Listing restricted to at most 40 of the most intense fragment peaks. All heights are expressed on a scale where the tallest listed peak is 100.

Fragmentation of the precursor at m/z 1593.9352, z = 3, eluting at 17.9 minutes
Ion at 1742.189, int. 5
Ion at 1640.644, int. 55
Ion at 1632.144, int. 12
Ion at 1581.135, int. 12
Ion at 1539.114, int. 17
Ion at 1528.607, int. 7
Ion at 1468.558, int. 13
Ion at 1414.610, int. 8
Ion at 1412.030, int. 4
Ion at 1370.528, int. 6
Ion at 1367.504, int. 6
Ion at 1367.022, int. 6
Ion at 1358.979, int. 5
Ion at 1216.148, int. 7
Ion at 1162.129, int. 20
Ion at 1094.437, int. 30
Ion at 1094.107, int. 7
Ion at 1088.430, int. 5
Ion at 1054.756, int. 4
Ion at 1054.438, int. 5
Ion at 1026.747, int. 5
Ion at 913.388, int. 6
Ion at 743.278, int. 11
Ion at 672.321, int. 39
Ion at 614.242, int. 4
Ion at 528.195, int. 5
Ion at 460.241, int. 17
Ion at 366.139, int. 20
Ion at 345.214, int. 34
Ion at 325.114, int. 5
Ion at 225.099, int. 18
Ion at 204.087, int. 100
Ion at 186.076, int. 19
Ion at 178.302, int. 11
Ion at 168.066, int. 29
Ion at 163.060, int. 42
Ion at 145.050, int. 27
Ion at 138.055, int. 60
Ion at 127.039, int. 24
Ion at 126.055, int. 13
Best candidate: SHGC(+57.02)TAEGLC(+57.02)C(+57.02)HSEC(+57.02)LGN(+1702.58)C(+57.02)SQPDDPTK
Confidence: probable
PTMs: carbamidomethylation on C4, carbamidomethylation on C10, carbamidomethylation on C11, carbamidomethylation on C15, an N-glycan of composition HexNAc2Hex8 on N18 and carbamidomethylation on C19; Molecular formula: C182H291N41O98S5; Precursor mass error: +3.9 ppm; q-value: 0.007
Fragment matches:
ion	m/z
y3+	345.21
y4+	460.24
y6+	672.32
b2+	225.10
b6+	614.24
b7+	743.28
b9+	913.39
ox HexNAc fragment	138.06
ox HexNAc-2H2O	168.07
ox HexNAc-H2O	186.08
ox HexNAc	204.09
ox HexHexNAc	366.14
ox Hex2HexNAc	528.20
Y1+++	1094.11
Y0++	1539.11
Y1++	1640.64
Y2++	1742.19

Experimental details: The sample analysed here came from Homo sapiens. Sample details: strain: HepG2; material: cells; genotype: ectopic expression of FLAG-tagged insulin receptor; extract: anti-FLAG immunoprecipitation of insulin receptor, on-bead trypsin digest. Protease used: trypsin. Data were collected with HCD fragmentation on Orbitrap Fusion Lumos.